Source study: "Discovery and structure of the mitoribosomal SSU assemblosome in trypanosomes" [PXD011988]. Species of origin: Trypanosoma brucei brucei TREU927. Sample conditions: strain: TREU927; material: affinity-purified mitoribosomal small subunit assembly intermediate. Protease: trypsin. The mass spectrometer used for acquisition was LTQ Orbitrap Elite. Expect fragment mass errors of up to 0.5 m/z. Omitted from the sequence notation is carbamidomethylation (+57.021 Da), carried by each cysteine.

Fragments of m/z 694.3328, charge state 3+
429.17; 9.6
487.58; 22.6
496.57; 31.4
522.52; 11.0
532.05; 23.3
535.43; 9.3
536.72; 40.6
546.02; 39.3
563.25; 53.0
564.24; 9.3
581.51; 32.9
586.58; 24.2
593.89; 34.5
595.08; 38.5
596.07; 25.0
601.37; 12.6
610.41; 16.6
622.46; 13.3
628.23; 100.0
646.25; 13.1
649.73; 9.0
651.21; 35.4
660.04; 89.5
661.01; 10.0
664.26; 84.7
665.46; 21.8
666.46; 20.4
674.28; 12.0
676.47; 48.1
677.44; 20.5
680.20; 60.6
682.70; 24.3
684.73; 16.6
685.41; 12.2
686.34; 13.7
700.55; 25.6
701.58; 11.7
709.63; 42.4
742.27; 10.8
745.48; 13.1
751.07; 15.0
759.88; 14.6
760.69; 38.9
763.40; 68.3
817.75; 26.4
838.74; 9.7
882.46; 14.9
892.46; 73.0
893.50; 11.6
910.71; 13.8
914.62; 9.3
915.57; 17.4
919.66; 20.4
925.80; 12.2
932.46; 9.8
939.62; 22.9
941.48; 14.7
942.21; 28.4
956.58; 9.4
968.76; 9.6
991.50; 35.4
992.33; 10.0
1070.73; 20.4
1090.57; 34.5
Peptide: SGSFVQHFTVVEVTDEDGK, confident
Modifications: none
Explained intensity: 41%
Backbone bonds with an ion: 6 of 18
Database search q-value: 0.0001
From protein: RNA editing associated helicase 2 (REH2, Q581T1)
Location: 1182-1200
Observed mass: 2079.977 Da
Residues whose order the peaks leave open: S1-S3, F4-V11, D15-D17, G18-K19
Peak annotations:
429.17; 9.6 none
487.58; 22.6 none
496.57; 31.4 y9^2 or b9^2
522.52; 11.0 none
532.05; 23.3 none
535.43; 9.3 none
536.72; 40.6 none
546.02; 39.3 y10^2 or b10^2
563.25; 53.0 y5
564.24; 9.3 y5 iso1
581.51; 32.9 none
586.58; 24.2 none
593.89; 34.5 none
595.08; 38.5 none
596.07; 25.0 none
601.37; 12.6 none
610.41; 16.6 none
622.46; 13.3 none
628.23; 100.0 none
646.25; 13.1 none
649.73; 9.0 none
651.21; 35.4 none
660.04; 89.5 b12^2
661.01; 10.0 none
664.26; 84.7 y6
665.46; 21.8 y6 iso1
666.46; 20.4 none
674.28; 12.0 none
676.47; 48.1 none
677.44; 20.5 none
680.20; 60.6 none
682.70; 24.3 none
684.73; 16.6 none
685.41; 12.2 none
686.34; 13.7 none
700.55; 25.6 b13-H2O^2
701.58; 11.7 none
709.63; 42.4 b13^2
742.27; 10.8 none
745.48; 13.1 none
751.07; 15.0 b14-H2O^2
759.88; 14.6 b14^2
760.69; 38.9 none
763.40; 68.3 y7
817.75; 26.4 none
838.74; 9.7 none
882.46; 14.9 none
892.46; 73.0 y8
893.50; 11.6 y8 iso1
910.71; 13.8 none
914.62; 9.3 none
915.57; 17.4 none
919.66; 20.4 none
925.80; 12.2 y16^2
932.46; 9.8 none
939.62; 22.9 b17^2
941.48; 14.7 none
942.21; 28.4 none
956.58; 9.4 none
968.76; 9.6 none
991.50; 35.4 y9 or b9
992.33; 10.0 none
1070.73; 20.4 none
1090.57; 34.5 y10 or b10